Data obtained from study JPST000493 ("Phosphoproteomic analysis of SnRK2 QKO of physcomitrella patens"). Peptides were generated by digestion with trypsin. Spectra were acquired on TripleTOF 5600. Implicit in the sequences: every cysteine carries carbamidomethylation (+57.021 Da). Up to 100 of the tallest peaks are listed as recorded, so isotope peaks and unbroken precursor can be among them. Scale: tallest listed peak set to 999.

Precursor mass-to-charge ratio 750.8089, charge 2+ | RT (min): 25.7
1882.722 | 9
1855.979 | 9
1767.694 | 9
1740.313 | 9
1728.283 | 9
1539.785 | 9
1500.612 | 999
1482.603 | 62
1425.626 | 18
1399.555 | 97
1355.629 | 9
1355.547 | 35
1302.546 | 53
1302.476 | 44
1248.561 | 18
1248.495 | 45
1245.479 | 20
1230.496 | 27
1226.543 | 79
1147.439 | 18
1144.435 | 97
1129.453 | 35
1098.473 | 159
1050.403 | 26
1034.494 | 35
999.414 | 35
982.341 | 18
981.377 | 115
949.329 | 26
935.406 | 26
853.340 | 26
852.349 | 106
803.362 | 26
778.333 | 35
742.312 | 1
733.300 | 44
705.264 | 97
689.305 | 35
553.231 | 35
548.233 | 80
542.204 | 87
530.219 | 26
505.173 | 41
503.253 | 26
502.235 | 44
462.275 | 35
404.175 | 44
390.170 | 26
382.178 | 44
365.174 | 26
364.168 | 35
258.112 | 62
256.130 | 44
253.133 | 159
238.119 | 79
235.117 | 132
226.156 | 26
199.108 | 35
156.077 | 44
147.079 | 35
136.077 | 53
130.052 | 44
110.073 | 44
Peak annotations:
y1	156.08
y2	253.13
y3	382.18
y4	542.20
y5	705.26
y6	852.35
y7	981.38
y8	1144.44
y9	1245.48
y11	1399.56
b2	199.11
b3	256.13
b10	1248.50
y2-H2O	235.12
y3-H2O	364.17
b3-H2O	238.12
b5-H2O	502.24
b7-H2O	778.33
b10-H2O	1230.50
parent	1500.61
internal PGTYE	548.23
Imm-H	110.07
Imm-Y	136.08
Likeliest peptide: TPGTYEFYCEPH - very high, 99%
Molecular formula: C68H89N15O22S; Precursor mass error: +0.3 ppm; Intensity explained: 66%; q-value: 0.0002; Order not shown by the fragments: none